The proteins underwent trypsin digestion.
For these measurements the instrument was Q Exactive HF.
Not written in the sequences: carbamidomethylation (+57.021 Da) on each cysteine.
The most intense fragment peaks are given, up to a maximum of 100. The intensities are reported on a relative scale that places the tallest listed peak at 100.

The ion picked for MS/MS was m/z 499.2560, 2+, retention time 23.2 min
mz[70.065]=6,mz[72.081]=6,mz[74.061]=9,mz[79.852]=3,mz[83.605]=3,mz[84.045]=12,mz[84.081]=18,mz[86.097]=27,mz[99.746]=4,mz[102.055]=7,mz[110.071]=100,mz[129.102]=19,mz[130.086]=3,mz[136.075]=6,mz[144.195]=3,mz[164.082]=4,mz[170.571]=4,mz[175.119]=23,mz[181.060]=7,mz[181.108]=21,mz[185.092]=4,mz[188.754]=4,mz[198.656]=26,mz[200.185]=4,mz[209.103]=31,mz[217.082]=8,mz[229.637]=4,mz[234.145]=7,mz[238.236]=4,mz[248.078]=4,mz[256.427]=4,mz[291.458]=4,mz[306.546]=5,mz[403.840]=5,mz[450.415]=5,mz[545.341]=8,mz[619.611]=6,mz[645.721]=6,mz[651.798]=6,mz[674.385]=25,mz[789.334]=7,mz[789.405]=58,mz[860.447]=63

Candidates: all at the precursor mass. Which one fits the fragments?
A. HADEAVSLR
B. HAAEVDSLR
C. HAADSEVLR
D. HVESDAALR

Result: A, HADEAVSLR. b and y ions that find a matching peak: 6 for A, 4 for B, 4 for C and 2 for D.

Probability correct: 99%
Fragment assignments:
imm(V): 72.081
imm(E-H2O): 84.045
imm(L/I): 86.097
imm(E): 102.055
imm(H): 110.071
y(1): 175.119
a(2): 181.108
b(2): 209.103
y(5): 545.341
y(6): 674.385
y(7): 789.405
y(8): 860.447